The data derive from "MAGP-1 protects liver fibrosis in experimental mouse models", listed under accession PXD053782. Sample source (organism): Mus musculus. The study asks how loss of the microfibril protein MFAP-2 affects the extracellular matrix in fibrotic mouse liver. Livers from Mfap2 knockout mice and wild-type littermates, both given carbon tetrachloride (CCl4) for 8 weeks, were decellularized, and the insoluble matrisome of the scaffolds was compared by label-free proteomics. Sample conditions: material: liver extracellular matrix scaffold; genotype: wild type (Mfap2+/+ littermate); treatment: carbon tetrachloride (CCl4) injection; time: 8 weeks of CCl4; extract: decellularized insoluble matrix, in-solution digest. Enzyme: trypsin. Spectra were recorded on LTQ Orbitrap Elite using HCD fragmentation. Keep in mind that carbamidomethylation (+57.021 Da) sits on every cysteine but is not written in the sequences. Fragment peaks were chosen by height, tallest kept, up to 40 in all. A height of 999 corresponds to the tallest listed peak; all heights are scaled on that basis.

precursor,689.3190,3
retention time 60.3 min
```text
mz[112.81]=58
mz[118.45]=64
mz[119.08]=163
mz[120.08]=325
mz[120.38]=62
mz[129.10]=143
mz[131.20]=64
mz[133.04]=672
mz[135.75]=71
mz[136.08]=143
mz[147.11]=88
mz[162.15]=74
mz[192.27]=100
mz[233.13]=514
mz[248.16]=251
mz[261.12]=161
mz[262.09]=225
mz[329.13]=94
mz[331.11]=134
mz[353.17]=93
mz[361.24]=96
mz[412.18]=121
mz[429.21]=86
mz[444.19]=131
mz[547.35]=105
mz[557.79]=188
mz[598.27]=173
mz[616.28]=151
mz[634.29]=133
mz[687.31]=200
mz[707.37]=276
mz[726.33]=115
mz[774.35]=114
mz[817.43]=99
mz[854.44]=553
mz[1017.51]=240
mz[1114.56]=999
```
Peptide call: TCSLTAASCPYFCSVLTK (99%)
Modifications: only the fixed ones
Monoisotopic mass: 2064.9319 Da
Precursor error: +1.6 ppm
Intensity explained: 80%
Order not fixed by the main ion series: T1-C2, S3-A6, A7-C9, S14-V15
Explained peaks: y(1) (147.11); y(2) (248.16); y(3) (361.24); y(5) (547.35); y(6) (707.37); y(7) (854.44); y(8) (1017.51); y(9) (1114.56); y(9)^2+ (557.79); b(2) (262.09); b(6) (634.29); y(1)-H2O (129.10); b(3)-H2O (331.11); b(4)-H2O (444.19); b(6)-H2O (616.28); b(7)-H2O (687.31); b(8)-H2O (774.35); internal PY-CO (233.13); internal PY (261.12); imm. F (120.08); imm. C(cam) (133.04); imm. Y (136.08)